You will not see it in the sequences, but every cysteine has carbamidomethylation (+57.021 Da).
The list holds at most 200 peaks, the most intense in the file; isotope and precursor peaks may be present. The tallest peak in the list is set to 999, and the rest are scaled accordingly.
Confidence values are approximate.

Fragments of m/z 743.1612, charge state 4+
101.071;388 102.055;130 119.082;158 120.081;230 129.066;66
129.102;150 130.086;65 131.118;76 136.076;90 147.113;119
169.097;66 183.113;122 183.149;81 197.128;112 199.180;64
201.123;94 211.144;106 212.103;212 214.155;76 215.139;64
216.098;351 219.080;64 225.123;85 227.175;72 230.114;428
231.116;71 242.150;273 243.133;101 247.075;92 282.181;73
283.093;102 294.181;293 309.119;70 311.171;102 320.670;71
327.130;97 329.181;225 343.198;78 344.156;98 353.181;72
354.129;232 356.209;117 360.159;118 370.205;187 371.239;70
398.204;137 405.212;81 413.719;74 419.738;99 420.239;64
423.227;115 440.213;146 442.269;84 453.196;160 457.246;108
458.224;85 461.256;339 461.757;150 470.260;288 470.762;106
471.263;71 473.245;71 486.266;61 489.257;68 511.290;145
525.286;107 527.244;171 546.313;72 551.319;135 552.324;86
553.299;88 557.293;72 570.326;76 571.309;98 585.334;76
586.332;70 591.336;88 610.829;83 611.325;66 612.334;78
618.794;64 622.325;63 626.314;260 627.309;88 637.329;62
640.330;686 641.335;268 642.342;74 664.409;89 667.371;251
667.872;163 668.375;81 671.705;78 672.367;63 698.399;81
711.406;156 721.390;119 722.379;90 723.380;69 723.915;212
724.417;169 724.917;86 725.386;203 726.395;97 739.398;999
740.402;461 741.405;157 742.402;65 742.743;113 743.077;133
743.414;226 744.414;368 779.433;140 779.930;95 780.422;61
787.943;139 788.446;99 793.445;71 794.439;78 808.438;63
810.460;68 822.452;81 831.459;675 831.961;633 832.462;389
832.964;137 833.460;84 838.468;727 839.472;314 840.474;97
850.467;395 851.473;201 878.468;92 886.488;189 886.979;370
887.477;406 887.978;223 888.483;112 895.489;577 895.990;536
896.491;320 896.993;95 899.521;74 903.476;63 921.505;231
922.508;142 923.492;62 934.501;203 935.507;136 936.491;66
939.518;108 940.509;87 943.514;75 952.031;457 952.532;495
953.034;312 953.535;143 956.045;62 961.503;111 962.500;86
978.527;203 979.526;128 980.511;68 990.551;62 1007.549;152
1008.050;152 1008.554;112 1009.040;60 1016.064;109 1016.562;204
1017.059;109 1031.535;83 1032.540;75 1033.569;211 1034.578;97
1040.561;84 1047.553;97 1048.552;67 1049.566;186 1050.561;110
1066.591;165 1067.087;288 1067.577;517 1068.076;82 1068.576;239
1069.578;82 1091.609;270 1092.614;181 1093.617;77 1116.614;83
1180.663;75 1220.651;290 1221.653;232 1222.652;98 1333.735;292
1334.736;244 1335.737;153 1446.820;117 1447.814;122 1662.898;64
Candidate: LPATQEVVTQLQSQILELQGELKEFK, confident, 98%
Modifications: none; Calculated mass: 2968.6121 Da; Intensity explained: 75%; Bonds covered: 23 of 25; Taxon: Homo sapiens
Peaks accounted for: Imm-Q = 101.071; Imm-E = 102.055; Imm-F = 120.081; y1-H2O = 129.102; y1-NH3 = 130.086; y1 = 147.113; PA internal = 169.097; VT-H2O internal = 183.113; a2 = 183.149; IL-CO internal = 199.180; VT internal = 201.123; b2 = 211.144; TQ-H2O internal = 212.103; QL-CO internal = 214.155; LE-CO internal = 215.139; QS internal = 216.098; LE-H2O internal = 225.123; IL internal = 227.175; TQ internal = 230.114; TQ internal M+1 = 231.116; QL internal = 242.150; LE internal = 243.133; b3 = 282.181; y2 = 294.181; VTQ-H2O internal = 311.171; VTQ internal = 329.181; TQL internal = 343.198; QSQ internal = 344.156; PATQ internal = 398.204; y3-H2O = 405.212; y3 = 423.227; VTQL internal = 442.269; TQEV internal = 458.224; b5 = 511.290; PATQE internal = 527.244; y9++ = 546.313; y4 = 551.319; y4 M+1 = 552.324; y10++ = 610.829; y10++ M+1 = 611.325; a6 = 612.334; b6-H2O = 622.325; PATQEV internal = 626.314; b6 = 640.330; b6 M+1 = 641.335; b6 M+2 = 642.342; y5 = 664.409; y11++ = 667.371; y11++ M+1 = 667.872; y11++ M+2 = 668.375; a7 = 711.406; b7-H2O = 721.390; b7-NH3 = 722.379; b7-NH3 M+1 = 723.380; y12++ = 723.915; y12++ M+1 = 724.417; y12++ M+2 = 724.917; b7 = 739.398; b7 M+1 = 740.402; b7 M+2 = 741.405; b7 M+3 = 742.402; y13-NH3++ = 779.433; y13-NH3++ M+1 = 779.930; y13++ = 787.943; y13++ M+1 = 788.446; y6 = 793.445; y14-H2O++ = 822.452; y14++ = 831.459; y14++ M+1 = 831.961; y14++ M+2 = 832.462; y14++ M+3 = 832.964; b8 = 838.468; b8 M+1 = 839.472; b8 M+2 = 840.474; y7 = 850.467; y7 M+1 = 851.473; y15-H2O++ = 886.488; y15-NH3++ = 886.979; y15-NH3++ M+1 = 887.477; y15-NH3++ M+2 = 887.978; y15-NH3++ M+3 = 888.483; y15++ = 895.489; y15++ M+1 = 895.990; y15++ M+2 = 896.491; y15++ M+3 = 896.993; b9-H2O = 921.505; b9-H2O M+1 = 922.508; b9 = 939.518; y16-NH3++ = 943.514; y16++ = 952.031; y16++ M+1 = 952.532; y16++ M+2 = 953.034; y16++ M+3 = 953.535; y8-NH3 = 961.503; y8-NH3 M+1 = 962.500; y8 = 978.527; y8 M+1 = 979.526; p+++ = 990.551; y17-NH3++ = 1007.549; y17-NH3++ M+1 = 1008.050; y17-NH3++ M+2 = 1008.554; y17++ = 1016.064; y17++ M+1 = 1016.562; y17++ M+2 = 1017.059; b10-H2O = 1049.566; b10-H2O M+1 = 1050.561; y18++ = 1066.591; y18++ M+1 = 1067.087; b10 = 1067.577; b10 M+1 = 1068.576; b10 M+2 = 1069.578; y9 = 1091.609; y9 M+1 = 1092.614; y9 M+2 = 1093.617; b11 = 1180.663; y10 = 1220.651; y10 M+1 = 1221.653; y10 M+2 = 1222.652; y11 = 1333.735; y11 M+1 = 1334.736; y11 M+2 = 1335.737; y12 = 1446.820; y12 M+1 = 1447.814

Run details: organism=Homo sapiens. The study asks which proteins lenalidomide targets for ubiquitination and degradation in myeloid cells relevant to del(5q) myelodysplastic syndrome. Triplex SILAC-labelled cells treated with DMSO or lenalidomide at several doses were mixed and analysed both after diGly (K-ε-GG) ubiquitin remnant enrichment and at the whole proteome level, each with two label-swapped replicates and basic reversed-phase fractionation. Sample details: extract: whole proteome; method: triplex SILAC (light/medium/heavy), basic reversed-phase fractionation, Q Exactive; silac mix: light DMSO, medium lenalidomide 1 uM, heavy lenalidomide 10 uM; fraction: 04. Digestion of the proteins employed trypsin. The method of fragmentation was HCD.